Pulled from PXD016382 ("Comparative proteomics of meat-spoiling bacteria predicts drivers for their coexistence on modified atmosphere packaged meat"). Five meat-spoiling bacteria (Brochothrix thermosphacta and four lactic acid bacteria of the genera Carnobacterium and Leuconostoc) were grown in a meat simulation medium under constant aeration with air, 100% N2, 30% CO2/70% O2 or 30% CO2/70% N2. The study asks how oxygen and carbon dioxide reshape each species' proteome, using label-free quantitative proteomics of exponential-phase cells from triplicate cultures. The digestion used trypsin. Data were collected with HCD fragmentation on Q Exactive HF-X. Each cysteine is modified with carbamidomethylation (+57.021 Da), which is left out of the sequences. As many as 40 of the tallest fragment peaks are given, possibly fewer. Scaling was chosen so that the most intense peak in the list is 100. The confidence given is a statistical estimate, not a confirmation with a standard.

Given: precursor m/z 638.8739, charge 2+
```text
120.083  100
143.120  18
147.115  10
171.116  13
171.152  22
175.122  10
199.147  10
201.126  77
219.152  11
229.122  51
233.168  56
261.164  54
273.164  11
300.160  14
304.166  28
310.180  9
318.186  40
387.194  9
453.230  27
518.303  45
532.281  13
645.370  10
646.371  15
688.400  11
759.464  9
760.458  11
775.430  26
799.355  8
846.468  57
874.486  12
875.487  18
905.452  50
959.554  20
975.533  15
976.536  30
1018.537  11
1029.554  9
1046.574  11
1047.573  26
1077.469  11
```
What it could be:
- GLFIASGIIEEK 99%
PTMs: none | Formula: C59H97N13O18 | Mass error: +20.2 ppm | Backbone bonds with an ion: 7 of 11 | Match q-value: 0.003 | Protein: Ribosomal protein L11 methyltransferase (prmA, A0A1D2L8J4) | Residues: 269-280 | Species: Brochothrix thermosphacta | Observed mass: 1275.733 Da | Peptide ends: one end was not made by the enzyme | Order taken from the database: G1-L2, I8-E11
Identified fragments: [(147.115, "y1"), (688.400, "y6"), (775.430, "y7"), (846.468, "y8"), (959.554, "y9"), (171.116, "b2"), (318.186, "b3"), (646.371, "b7"), (387.194, "y3-H2O"), (143.120, "a2"), (120.083, "immonium F")]